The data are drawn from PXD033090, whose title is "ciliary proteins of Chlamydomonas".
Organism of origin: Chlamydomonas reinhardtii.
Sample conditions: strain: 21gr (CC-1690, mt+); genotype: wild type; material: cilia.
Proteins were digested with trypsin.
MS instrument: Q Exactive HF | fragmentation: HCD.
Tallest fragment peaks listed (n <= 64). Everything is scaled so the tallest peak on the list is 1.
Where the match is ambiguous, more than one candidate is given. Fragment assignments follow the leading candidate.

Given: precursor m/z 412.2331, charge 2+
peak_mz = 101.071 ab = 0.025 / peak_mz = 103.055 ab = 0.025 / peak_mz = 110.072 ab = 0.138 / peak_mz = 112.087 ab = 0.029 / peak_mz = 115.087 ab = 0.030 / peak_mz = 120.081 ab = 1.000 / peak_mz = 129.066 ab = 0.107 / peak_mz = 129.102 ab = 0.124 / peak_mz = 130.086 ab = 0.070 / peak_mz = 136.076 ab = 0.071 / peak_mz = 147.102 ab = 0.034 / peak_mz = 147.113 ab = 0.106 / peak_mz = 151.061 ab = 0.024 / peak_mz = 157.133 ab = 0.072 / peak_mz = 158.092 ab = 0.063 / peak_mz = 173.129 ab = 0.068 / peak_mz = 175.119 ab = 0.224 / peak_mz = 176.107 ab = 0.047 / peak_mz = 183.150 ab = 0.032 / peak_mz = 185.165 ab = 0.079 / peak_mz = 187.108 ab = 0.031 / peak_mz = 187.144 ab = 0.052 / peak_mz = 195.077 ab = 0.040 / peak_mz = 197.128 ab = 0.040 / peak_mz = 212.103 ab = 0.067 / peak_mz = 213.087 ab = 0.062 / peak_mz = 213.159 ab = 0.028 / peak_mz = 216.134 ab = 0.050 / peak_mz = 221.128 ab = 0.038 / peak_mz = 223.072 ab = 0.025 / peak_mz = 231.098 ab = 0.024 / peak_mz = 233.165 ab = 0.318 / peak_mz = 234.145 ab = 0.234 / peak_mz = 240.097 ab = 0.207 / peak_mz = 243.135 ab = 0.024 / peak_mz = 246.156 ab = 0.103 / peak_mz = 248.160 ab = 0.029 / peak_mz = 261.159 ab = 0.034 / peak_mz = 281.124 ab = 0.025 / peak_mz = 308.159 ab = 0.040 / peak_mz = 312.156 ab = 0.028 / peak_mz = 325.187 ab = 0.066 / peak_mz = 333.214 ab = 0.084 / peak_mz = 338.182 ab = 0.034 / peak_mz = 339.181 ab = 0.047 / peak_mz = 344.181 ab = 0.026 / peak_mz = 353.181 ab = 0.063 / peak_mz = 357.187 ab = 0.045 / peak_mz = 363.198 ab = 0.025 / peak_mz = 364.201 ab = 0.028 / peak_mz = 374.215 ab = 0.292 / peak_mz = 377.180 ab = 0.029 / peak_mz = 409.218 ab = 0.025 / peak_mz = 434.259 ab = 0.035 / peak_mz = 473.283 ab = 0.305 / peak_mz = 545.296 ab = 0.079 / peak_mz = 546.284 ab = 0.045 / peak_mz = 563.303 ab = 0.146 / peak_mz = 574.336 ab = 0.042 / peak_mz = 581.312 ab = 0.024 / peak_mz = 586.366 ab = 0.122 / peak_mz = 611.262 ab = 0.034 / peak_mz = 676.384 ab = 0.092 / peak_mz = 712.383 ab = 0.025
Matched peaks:
y1	147.113
y2	234.145
y3	333.214
y4	434.259
y5	563.303
y6	676.384
b2	261.159
y1-18	129.102
y1-17	130.086
y2-18	216.134
y5-18	545.296
y5-17	546.284
a2	233.165
int. VS	187.108
int. ET-18	213.087
int. ET	231.098
int. LE	243.135
int. LET	344.181
immonium F	120.081
Assignment: FLETVSK (very strong)
Chemical formula: C38H62N8O12; Mass error: +3.6 ppm; Matched intensity: 46%; Measured neutral mass: 822.452 Da; Termini: one end was not made by the enzyme; Order not fixed by the main ion series: none